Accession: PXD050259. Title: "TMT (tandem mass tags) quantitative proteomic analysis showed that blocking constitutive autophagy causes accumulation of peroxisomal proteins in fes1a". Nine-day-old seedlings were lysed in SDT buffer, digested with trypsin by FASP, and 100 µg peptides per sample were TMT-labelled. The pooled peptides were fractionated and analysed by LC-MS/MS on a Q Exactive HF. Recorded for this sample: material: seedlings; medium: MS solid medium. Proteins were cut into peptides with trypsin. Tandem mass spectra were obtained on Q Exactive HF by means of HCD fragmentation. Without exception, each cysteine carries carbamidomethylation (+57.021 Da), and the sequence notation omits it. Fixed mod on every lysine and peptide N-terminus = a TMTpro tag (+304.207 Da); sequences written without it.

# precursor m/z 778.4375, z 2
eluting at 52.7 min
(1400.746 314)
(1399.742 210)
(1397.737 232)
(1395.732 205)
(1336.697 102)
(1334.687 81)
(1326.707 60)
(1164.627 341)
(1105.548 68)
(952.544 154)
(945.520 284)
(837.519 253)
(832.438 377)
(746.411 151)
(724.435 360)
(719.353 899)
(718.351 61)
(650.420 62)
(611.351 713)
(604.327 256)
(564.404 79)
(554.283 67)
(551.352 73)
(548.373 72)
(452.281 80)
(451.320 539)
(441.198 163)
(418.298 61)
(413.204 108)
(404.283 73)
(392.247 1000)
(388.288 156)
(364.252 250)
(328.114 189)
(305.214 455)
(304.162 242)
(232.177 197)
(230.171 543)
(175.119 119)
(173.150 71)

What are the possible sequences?
SPDDIICK
Posterior probability: 99%

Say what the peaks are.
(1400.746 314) [n/a]
(1399.742 210) [n/a]
(1397.737 232) [n/a]
(1395.732 205) [n/a]
(1336.697 102) [n/a]
(1334.687 81) [n/a]
(1326.707 60) [n/a]
(1164.627 341) [y(7)]
(1105.548 68) [b(7)]
(952.544 154) [y(5)]
(945.520 284) [b(6)]
(837.519 253) [y(4)]
(832.438 377) [b(5)]
(746.411 151) [n/a]
(724.435 360) [y(3)]
(719.353 899) [b(4)]
(718.351 61) [n/a]
(650.420 62) [n/a]
(611.351 713) [y(2)]
(604.327 256) [b(3)]
(564.404 79) [n/a]
(554.283 67) [int(PDDII)]
(551.352 73) [n/a]
(548.373 72) [n/a]
(452.281 80) [n/a]
(451.320 539) [y(1)]
(441.198 163) [int(PDDI)]
(418.298 61) [n/a]
(413.204 108) [n/a]
(404.283 73) [n/a]
(392.247 1000) [b(1)]
(388.288 156) [n/a]
(364.252 250) [a(1)]
(328.114 189) [int(PDD)]
(305.214 455) [intact tag]
(304.162 242) [n/a]
(232.177 197) [n/a]
(230.171 543) [n/a]
(175.119 119) [n/a]
(173.150 71) [n/a]